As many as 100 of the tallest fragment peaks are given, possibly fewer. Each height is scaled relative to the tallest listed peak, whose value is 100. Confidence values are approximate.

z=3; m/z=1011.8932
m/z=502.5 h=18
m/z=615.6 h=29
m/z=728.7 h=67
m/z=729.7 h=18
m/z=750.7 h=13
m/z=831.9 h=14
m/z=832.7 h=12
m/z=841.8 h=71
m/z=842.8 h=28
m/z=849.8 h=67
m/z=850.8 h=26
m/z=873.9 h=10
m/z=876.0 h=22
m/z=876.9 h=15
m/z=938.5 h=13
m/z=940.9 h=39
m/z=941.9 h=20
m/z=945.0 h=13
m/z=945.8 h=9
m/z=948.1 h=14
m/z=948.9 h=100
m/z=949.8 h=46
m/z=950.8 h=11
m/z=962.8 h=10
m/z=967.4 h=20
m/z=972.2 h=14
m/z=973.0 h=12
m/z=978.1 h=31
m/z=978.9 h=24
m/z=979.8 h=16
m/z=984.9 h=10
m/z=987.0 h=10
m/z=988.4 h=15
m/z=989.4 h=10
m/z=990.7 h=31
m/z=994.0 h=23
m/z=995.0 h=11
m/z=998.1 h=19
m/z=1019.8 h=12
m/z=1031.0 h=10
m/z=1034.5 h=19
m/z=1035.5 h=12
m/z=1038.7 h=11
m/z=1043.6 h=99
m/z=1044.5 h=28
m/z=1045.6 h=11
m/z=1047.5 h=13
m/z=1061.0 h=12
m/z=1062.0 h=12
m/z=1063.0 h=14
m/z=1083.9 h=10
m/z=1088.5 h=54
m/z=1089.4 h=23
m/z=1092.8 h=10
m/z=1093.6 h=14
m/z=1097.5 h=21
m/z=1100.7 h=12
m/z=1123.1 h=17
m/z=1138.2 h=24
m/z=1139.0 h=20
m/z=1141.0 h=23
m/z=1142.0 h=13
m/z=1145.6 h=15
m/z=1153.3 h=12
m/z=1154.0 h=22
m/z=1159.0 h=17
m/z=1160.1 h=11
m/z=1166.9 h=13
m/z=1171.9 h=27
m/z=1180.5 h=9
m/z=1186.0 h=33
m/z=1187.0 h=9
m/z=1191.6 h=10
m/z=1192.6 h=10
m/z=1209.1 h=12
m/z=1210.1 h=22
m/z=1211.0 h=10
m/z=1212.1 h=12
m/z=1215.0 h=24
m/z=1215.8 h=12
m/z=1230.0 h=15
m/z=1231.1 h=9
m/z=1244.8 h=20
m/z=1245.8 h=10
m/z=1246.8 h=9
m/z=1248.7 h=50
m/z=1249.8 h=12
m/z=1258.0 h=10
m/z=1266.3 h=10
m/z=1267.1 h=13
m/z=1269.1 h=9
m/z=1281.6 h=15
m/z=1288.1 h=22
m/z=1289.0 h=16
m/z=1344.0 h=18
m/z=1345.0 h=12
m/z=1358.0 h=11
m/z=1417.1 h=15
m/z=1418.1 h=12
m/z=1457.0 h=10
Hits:
#1 VPSKPQVLVPIAN(deam)GSEEM(ox)EAVIIIDVLR, 0.90
PTMs: deamidation on N13 and oxidation on M18; Molecular formula: C135H229N33O43S; Calculated monoisotopic mass: 3032.6468 Da; Cleavages seen: 12 of 27; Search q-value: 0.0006; Measured neutral mass: 3032.658 Da
Annotation:
y4: 502.5
y5: 615.6
y6: 728.7
y7: 841.8
y8: 940.9
y10: 1141.0
y11: 1288.1
y12: 1417.1
y19++: 1043.6
y20++: 1093.6
b8: 849.8
b9: 948.9
b11: 1159.0
b12: 1230.0
b21++: 1097.5
b22++: 1154.0
b24++: 1267.1
b21-H2O++: 1088.5
y6 13C: 729.7
y7 13C: 842.8
b8 13C: 850.8
y8 13C: 941.9
b9 13C: 949.8
b11 13C: 1160.1
b12 13C: 1231.1
y11 13C: 1289.0
y12 13C: 1418.1

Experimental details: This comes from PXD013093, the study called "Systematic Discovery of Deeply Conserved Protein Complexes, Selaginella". The specimen is from Selaginella moellendorffii. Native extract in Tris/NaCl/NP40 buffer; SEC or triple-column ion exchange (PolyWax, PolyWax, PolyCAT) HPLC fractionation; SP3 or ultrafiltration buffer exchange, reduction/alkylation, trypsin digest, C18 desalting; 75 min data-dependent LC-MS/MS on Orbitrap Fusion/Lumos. The sample: run type: fraction series; material: green tissue; extract: native protein extract, size exclusion chromatography; fraction: SEC fraction 26. The proteins had been digested by trypsin. Acquired on Orbitrap Fusion Lumos. The fragment scans are low resolution (about ±0.5 m/z).